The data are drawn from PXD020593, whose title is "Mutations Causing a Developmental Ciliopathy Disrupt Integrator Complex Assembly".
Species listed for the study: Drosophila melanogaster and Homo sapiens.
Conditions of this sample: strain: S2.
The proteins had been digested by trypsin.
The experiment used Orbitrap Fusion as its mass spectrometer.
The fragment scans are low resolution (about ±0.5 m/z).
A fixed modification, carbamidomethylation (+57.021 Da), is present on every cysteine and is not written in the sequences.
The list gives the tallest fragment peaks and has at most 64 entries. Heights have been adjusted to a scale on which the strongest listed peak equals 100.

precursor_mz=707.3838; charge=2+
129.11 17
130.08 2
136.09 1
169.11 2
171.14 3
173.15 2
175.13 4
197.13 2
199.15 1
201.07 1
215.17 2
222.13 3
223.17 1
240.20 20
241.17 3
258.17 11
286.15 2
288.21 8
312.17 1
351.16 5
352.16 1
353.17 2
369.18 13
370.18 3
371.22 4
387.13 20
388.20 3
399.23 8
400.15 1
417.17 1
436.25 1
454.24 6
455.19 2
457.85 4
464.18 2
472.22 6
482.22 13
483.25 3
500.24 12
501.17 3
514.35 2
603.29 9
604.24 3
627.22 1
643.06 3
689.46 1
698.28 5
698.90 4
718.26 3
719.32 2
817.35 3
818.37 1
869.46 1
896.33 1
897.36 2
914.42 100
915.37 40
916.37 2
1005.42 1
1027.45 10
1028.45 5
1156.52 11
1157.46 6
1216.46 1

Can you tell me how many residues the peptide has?
The peptide is 12 residues long.

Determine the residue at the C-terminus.
R = arginine.

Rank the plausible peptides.
EKEIPVDSVEIR
P(correct): 0.99
Could also be: -

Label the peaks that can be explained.
175.13 -> y1 | 240.20 -> b2-H2O | 258.17 -> b2 | 288.21 -> y2 | 369.18 -> b3-H2O | 387.13 -> b3 | 388.20 -> b3 13C | 399.23 -> y3-H2O | 457.85 -> y8 2+ | 472.22 -> a4 | 482.22 -> b4-H2O | 500.24 -> b4 | 501.17 -> b4 13C | 603.29 -> y5 | 604.24 -> y5 13C | 643.06 -> y11 2+ | 698.28 -> p-H2O 2+ | 718.26 -> y6 | 719.32 -> y6 13C | 817.35 -> y7 | 818.37 -> y7 13C | 914.42 -> y8 | 915.37 -> y8 13C | 1027.45 -> y9 | 1028.45 -> y9 13C | 1156.52 -> y10 | 1157.46 -> y10 13C